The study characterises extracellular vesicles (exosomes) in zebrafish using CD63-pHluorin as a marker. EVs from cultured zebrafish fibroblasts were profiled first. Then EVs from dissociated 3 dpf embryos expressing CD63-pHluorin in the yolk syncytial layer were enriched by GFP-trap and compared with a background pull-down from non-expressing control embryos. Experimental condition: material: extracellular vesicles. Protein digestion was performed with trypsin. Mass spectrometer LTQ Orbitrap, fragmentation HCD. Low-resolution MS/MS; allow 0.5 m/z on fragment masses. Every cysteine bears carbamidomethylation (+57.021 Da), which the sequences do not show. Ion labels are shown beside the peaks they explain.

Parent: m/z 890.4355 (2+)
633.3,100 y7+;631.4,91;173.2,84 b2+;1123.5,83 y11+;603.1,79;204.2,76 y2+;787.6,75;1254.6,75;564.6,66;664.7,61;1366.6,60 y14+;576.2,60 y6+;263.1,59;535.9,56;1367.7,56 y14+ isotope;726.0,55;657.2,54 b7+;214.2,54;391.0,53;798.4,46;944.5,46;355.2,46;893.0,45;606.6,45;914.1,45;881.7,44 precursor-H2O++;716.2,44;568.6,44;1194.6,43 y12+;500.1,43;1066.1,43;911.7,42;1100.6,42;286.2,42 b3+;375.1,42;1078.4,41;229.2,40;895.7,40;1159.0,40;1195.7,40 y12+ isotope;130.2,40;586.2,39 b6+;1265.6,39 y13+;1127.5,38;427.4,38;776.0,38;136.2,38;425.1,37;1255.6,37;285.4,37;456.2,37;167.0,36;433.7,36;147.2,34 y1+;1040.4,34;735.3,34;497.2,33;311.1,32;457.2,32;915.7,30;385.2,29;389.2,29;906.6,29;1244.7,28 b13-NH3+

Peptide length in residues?
18 residues.

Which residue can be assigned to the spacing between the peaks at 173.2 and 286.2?
A difference of 113.0 is observed; it matches leucine or isoleucine (L/I), residue mass 113.1.

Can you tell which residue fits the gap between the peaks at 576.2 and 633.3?
The separation is 57.1, consistent with glycine (G) at residue mass 57.0.

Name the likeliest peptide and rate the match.
TAIQTAAMDMLGGSEVGK 99%

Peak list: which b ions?
b2, b3, b6 and b7.

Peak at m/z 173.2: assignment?
m/z 173.2: b2+, the first 2 residues (TA), charge 1+.

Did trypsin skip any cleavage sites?
No site was missed.